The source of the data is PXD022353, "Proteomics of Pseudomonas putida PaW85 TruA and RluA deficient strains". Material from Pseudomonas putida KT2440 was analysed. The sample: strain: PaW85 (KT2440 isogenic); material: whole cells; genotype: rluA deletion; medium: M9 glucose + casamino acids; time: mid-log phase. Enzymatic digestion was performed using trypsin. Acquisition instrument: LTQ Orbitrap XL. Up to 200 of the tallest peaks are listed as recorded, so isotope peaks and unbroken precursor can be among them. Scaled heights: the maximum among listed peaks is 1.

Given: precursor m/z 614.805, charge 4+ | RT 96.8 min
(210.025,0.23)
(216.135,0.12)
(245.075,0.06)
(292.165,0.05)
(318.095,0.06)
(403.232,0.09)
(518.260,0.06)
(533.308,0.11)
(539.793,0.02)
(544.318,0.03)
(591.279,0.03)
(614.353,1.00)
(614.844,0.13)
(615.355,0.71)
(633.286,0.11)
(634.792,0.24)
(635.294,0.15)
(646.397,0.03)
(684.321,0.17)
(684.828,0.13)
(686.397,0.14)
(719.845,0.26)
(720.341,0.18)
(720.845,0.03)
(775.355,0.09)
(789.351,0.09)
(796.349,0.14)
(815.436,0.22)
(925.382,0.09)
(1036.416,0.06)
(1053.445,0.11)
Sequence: YKQLIDEQAVSKQEYDDANAK, probability 0.99
Modifications: none
Calculated mass: 2455.1867 Da
Backbone bonds with an ion: 13 of 20
Source protein: Probable efflux pump periplasmic linker TtgA (ttgA, Q88N30)
Position in protein: 119-139
Neutral mass: 2455.191 Da
Order not fixed by the main ion series: Y1-K2, Q3-L4, D6-Q8, A18-K21
Ion assignments: [(403.232, "y4"), (518.260, "y5"), (633.286, "y6"), (796.349, "y7"), (925.382, "y8"), (1053.445, "y9"), (591.279, "y10(2+)"), (634.792, "y11(2+)"), (684.321, "y12(2+)"), (719.845, "y13(2+)"), (292.165, "b2"), (533.308, "b4"), (646.397, "b5"), (1036.416, "y9-NH3"), (775.355, "y14-NH3(2+)"), (216.135, "int. SK"), (245.075, "int. DE"), (635.294, "y11(2+) 13C"), (684.828, "y12(2+) 13C"), (720.341, "y13(2+) 13C"), (720.845, "y13(2+) 13C2")]